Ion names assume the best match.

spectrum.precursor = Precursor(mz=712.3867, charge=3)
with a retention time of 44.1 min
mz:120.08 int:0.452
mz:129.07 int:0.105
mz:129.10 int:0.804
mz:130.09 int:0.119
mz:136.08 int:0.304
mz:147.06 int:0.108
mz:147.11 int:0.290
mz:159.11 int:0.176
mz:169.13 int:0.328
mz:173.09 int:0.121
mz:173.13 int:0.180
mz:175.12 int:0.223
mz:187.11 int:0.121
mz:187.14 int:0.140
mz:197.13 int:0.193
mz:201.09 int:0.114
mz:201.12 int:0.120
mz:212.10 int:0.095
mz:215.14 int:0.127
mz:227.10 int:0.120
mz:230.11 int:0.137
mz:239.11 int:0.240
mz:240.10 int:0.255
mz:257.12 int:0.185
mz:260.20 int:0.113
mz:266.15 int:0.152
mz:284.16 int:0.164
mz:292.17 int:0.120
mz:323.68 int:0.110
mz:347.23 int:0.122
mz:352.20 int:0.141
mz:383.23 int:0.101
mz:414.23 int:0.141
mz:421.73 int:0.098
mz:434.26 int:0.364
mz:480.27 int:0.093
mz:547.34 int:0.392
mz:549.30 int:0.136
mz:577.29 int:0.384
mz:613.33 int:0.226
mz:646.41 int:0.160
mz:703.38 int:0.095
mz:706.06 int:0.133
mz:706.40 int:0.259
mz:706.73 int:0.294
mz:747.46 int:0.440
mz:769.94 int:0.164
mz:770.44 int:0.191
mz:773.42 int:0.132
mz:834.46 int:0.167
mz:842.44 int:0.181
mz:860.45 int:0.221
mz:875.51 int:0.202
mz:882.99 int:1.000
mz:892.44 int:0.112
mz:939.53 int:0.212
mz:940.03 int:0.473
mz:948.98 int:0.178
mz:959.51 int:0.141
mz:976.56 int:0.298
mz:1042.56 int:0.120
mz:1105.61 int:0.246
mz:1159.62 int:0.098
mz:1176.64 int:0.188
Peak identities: 129.10 y1-H2O+; 130.09 y1-NH3+; 136.08 imm. Y; 147.11 y1+; 260.20 y2+; 266.15 internal PVS-H2O; 284.16 internal PVS; 292.17 b2+; 347.23 y3+; 414.23 internal KDGI; 421.73 b8-H2O++; 434.26 y4+; 547.34 y5+; 549.30 a5+; 577.29 b5+; 646.41 y6+; 747.46 y7+; 773.42 b7+; 842.44 b8-H2O+; 860.45 b8+; 875.51 y8+; 959.51 b9+; 976.56 y9+; 1105.61 y10+; 1176.64 y11+
ID: YKDGIPVSVAETQTVISSIK
Confidence: 0.99
Modifications: none; Precursor error: -6.5 ppm; Share of listed intensity explained: 43%; Bond coverage: 15 of 19; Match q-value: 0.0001; Protein: Zinc finger protein 106 (ZNF106, Q9H2Y7); Position in protein: 1485-1504; Organism: Homo sapiens; Order taken from the database: Y1-K2, D3-I5, P6-V7

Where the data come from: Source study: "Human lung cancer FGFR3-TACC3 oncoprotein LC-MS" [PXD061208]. Taxonomy: Homo sapiens. Sample details: strain: A549; material: cell lysate immunoprecipitate; genotype: FGFR3 overexpression; extract: anti-FLAG immunoprecipitation. Enzyme used for proteolysis: trypsin. The measurements used Orbitrap Exploris 480 as the mass spectrometer and HCD for fragmentation.